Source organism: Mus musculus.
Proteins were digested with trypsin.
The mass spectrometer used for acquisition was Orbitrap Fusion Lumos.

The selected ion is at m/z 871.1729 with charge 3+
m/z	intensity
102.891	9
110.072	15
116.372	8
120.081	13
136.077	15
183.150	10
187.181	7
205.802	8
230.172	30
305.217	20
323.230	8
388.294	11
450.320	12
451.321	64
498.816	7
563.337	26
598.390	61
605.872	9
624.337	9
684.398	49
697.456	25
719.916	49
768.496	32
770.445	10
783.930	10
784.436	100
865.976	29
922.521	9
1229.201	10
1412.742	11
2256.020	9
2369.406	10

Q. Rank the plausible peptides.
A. (tmtpro)-MK(tmtpro)QELEAEYLAVFK(tmtpro)
Probability: 0.99

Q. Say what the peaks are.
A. 451.321 [y1], 598.390 [y2], 697.456 [y3], 768.496 [y4], 498.816 [b3^2], 563.337 [b4^2], 684.398 [b6^2], 719.916 [b7^2], 784.436 [b8^2], 865.976 [b9^2], 922.521 [b10^2], 120.081 [F immonium], 136.077 [Y immonium], 305.217 [tag ion]

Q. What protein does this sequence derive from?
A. Sorting nexin-5 (Snx5, Q9D8U8), residues 124 to 137.